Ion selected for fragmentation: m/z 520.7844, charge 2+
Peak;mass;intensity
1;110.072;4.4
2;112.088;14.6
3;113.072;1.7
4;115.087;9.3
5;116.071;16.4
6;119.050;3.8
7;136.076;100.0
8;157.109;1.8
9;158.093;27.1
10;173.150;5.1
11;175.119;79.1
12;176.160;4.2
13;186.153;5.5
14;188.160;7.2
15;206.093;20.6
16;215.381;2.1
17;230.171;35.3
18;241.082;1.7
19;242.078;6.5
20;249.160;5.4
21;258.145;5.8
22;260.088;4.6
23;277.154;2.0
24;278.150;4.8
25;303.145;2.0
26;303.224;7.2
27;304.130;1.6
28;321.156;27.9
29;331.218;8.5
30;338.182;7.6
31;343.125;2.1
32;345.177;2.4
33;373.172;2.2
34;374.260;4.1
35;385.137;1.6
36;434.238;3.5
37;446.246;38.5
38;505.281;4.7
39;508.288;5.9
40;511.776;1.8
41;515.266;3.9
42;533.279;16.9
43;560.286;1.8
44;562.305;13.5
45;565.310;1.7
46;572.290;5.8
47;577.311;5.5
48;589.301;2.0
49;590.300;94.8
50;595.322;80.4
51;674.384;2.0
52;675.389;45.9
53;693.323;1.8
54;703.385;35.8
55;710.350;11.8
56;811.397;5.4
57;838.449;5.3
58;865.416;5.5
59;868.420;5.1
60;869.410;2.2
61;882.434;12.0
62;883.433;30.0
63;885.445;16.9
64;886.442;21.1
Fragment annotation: 175.12 y1 +R, 338.18 y2 +Y, 508.29 y4 +GL, 595.32 y5 +S, 710.35 y6 +D, 331.22 b1 +(+229.16)-T, 446.25 b2 +D, 533.28 b3 +S, 590.30 b4 +G, 703.39 b5 +L, 157.11 y1-H2O, 158.09 y1-NH3, 321.16 y2-NH3, 434.24 y3-NH3, 577.31 y5-H2O, 693.32 y6-NH3, 515.27 b3-H2O, 572.29 b4-H2O, 303.22 a1, 505.28 a3, 562.31 a4, 675.39 a5, 511.78 parent-H2O++, 242.08 DSG-H2O internal, 249.16 LY-CO internal, 258.15 SGL internal, 260.09 DSG internal, 277.15 LY internal, 373.17 DSGL internal, 112.09 imm(R-NH3), 136.08 imm(Y), 230.17 whole tag
Peptide: (+229.16)-TDSGLYR (99%)
Calculated monoisotopic mass: 1039.5501 Da | Error: +4.0 ppm | Bond coverage: 6 of 6 | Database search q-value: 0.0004 | Neutral mass: 1039.554 Da | Order not shown by the fragments: none

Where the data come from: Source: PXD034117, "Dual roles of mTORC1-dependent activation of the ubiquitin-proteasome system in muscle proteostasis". The biological material was derived from Mus musculus. Sample conditions: material: skeletal muscle. Digestion was done with trypsin. The experiment used Q Exactive HF as its mass spectrometer.